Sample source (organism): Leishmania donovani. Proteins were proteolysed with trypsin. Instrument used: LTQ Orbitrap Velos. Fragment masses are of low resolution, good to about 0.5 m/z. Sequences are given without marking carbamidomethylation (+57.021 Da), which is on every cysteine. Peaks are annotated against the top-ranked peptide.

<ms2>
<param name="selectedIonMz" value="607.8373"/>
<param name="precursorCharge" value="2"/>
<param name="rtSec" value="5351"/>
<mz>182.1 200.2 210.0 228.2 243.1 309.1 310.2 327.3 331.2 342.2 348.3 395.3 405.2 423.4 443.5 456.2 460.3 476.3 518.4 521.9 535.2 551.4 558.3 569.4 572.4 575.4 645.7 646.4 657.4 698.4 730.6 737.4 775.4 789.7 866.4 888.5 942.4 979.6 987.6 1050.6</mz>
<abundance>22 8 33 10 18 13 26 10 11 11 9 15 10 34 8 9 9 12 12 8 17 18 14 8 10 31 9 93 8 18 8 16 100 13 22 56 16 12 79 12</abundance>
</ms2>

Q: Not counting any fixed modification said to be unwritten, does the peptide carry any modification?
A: No, none to report.

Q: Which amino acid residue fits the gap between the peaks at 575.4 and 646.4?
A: The residue matching the gap of 71.0 is alanine (A), residue mass 71.0.

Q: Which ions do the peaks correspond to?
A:
331.2  y3
460.3  y4
575.4  y5
646.4  y6
775.4  y7
888.5  y8
987.6  y9
228.2  b2
327.3  b3
569.4  b5
558.3  y5-NH3
210.0  b2-H2O
309.1  b3-H2O
310.2  b3-NH3
423.4  b4-NH3
551.4  b5-H2O
737.4  b7-H2O
866.4  b8-H2O
979.6  b9-H2O
1050.6  b10-H2O

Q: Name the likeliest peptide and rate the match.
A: QVVLEADEIAK - 0.99

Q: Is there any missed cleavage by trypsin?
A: None were missed.